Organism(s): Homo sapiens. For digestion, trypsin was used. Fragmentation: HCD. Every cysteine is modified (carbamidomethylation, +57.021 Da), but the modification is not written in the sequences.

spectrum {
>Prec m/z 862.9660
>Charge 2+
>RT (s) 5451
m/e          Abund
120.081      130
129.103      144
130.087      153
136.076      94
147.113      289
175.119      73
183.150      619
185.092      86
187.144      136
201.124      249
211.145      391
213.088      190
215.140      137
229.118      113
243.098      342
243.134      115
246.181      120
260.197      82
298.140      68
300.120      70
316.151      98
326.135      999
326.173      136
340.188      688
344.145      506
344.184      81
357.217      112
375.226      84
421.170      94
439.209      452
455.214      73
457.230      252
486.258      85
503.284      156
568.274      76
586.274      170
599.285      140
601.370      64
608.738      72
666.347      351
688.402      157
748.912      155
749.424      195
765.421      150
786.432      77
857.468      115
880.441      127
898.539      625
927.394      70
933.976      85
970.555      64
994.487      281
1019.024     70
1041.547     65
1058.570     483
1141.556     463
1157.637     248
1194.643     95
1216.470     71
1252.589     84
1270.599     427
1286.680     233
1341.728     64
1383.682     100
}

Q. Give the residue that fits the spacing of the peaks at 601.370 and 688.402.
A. A difference of 87.032 is observed; it matches serine (S), residue mass 87.032.

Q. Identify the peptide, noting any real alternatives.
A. DIPIEVCPISNQVLK
Certainty: secure

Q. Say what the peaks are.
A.
m/z 340.188: int. PIE
m/z 898.539: y8+
m/z 1058.570: y9+
m/z 147.113: y1+
m/z 201.124: a2+
m/z 1157.637: y10+
m/z 1286.680: y11+
m/z 688.402: y6+
m/z 748.912: y13++
m/z 130.087: y1-NH3+
m/z 129.103: y1-H2O+
m/z 599.285: int. PIEVC
m/z 326.173: b3+
m/z 229.118: b2+
m/z 260.197: y2+
m/z 1041.547: y9-NH3+
m/z 601.370: y5+

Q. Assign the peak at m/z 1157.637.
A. For m/z 1157.637, the assignment is y10+: the last 10 residues (VCPISNQVLK), charge 1+.

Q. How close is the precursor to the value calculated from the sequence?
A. The m/z should be 862.9662 in theory, so the error is -0.2 ppm.